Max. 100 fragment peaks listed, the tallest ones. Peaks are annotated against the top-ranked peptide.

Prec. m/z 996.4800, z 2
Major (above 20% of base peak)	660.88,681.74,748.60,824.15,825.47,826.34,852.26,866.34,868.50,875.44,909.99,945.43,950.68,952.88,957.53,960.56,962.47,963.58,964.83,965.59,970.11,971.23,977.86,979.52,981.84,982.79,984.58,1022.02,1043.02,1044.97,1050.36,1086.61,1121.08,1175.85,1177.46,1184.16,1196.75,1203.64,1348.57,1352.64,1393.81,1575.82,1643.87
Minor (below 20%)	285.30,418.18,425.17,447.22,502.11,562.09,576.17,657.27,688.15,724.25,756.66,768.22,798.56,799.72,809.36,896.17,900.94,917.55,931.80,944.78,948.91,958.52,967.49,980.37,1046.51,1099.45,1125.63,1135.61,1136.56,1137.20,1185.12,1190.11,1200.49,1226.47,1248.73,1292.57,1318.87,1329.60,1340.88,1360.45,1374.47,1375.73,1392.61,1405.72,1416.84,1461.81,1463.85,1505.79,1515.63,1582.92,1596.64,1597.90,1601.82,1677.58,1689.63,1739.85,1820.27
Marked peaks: 285.30 y2-H2O, 418.18 y3, 576.17 y5, 748.60 y7, 950.68 y9, 1046.51 y10-H2O, 1125.63 b11-H2O, 1135.61 y11, 1136.56 y11 iso1, 1226.47 b12-H2O, 1248.73 y12, 1375.73 y14-NH3, 1392.61 y14, 1416.84 b14, 1689.63 b17
First choice: DELLESGLANTTTASADQR (90%)
Modified residues: none
Elemental formula: C80H134N24O35
Share of listed intensity explained: 10%
Bond coverage: 8 of 18
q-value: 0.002
From protein: t-SNARE coiled-coil homology domain-containing protein (KP509_06G059500, A0A8T2UN50)
Residues: 102-120
Order not shown by the fragments: D1-E5, S6-G7, A9-N10, T13-A14, S15-A16, Q18-R19

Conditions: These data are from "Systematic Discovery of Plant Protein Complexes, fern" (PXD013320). Species of origin: Ceratopteris richardii. Experimental condition: run type: fraction series; material: frond extract; extract: native extract, size exclusion chromatography. The proteins had been digested by trypsin. Acquired on Orbitrap Fusion. Fragment tolerance: 0.5 m/z.